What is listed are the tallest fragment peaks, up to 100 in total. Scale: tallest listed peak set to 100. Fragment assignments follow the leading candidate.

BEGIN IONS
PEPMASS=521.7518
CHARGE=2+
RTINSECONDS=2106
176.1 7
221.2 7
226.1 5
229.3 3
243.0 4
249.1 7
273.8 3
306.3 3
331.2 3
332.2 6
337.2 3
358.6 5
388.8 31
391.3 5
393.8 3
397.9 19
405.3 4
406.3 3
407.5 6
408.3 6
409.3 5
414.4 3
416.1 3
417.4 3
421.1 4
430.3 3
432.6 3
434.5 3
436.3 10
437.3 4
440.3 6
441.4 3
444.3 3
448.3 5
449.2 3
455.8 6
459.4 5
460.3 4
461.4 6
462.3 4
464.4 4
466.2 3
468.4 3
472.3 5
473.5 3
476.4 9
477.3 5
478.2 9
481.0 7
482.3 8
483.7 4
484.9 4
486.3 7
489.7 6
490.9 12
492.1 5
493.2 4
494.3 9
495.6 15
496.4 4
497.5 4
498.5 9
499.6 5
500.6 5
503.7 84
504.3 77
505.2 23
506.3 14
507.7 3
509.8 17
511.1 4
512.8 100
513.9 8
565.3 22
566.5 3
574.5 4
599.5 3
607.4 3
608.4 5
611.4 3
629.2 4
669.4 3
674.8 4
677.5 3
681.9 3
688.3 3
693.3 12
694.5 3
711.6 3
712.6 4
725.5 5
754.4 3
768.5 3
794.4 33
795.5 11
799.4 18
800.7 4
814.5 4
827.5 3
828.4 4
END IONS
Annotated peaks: 436.3 [y3], 565.3 [y4], 693.3 [y5], 794.4 [y6], 397.9 [y6^2], 249.1 [b2], 478.2 [b4], 754.4 [b6], 388.8 [y6-H2O^2], 332.2 [b3-H2O], 221.2 [a2], 512.8 [p-H2O^2], 437.3 [y3+i], 566.5 [y4+i], 694.5 [y5+i], 795.5 [y6+i]
Possible identities:
1. FTTQEFNR - firm, 99%
Modifications: none; Chemical formula: C46H67N13O15; Calculated mass: 1041.4880 Da; Intensity explained: 32%; Stretches of unproven order: F1-T2, N7-R8

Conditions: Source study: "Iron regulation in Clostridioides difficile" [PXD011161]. The material is from Clostridioides difficile 050-P50-2011. Conditions of this sample: material: cells (cytoplasmic proteome); genotype: wild type; treatment: low iron; dose: 0.2 µM iron; time: exponential growth phase; medium: Clostridium difficile minimal medium (CDMM). For digestion, trypsin was used. Run on LTQ Orbitrap Elite, fragmented with CID. Fragment tolerance: 0.5 m/z.